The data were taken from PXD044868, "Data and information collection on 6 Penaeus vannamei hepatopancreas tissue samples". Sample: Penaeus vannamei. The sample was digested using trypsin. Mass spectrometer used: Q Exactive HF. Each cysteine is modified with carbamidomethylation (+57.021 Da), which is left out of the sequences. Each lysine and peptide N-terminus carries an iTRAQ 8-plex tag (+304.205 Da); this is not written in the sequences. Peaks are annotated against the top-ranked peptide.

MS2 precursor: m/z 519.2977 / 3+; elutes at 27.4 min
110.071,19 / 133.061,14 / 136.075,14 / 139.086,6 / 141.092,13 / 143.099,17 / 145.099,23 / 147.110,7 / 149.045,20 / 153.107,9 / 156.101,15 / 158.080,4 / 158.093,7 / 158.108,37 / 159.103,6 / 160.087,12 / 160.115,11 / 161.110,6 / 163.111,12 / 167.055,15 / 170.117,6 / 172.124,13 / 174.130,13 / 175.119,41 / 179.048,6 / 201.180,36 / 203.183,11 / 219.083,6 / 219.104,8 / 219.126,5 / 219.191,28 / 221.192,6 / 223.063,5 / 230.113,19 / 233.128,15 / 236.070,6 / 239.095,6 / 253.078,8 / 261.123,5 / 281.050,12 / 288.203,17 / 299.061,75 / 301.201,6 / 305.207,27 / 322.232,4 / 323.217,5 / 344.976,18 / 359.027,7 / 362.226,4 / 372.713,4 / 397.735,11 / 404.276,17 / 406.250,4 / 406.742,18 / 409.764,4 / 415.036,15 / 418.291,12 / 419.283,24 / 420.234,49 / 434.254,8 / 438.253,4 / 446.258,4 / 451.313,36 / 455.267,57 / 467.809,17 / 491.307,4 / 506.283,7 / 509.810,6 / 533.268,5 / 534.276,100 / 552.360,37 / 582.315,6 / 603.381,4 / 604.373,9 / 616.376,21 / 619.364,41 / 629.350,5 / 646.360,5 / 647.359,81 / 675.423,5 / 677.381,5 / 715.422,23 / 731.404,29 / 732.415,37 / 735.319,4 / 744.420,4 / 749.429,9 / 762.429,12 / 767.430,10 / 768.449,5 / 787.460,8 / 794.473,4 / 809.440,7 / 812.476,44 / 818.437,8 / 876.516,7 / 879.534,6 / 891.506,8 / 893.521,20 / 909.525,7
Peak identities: 451.313 is y1 +K | 552.360 is y2 +T | 715.422 is y3 +Y | 812.476 is y4 +P | 406.742 is y4++ | 909.525 is y5 +P | 455.267 is y5++ | 420.234 is b1 +D | 534.276 is b2 +N | 647.359 is b3 +L | 744.420 is b4 +P | 794.473 is y4-H2O | 397.735 is y4-H2O++ | 891.506 is y5-H2O | 446.258 is y5-H2O++ | 629.350 is b3-H2O | 506.283 is a2 | 619.364 is a3 | 136.075 is imm Y
Putative peptide: DNLPPYTK
Confidence in the match: 90%
Modified residues: only the fixed ones
Theoretical neutral mass: 1554.8867 Da
Share of listed intensity explained: 35%
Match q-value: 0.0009
Neutral mass: 1554.871 Da
Order taken from the database: none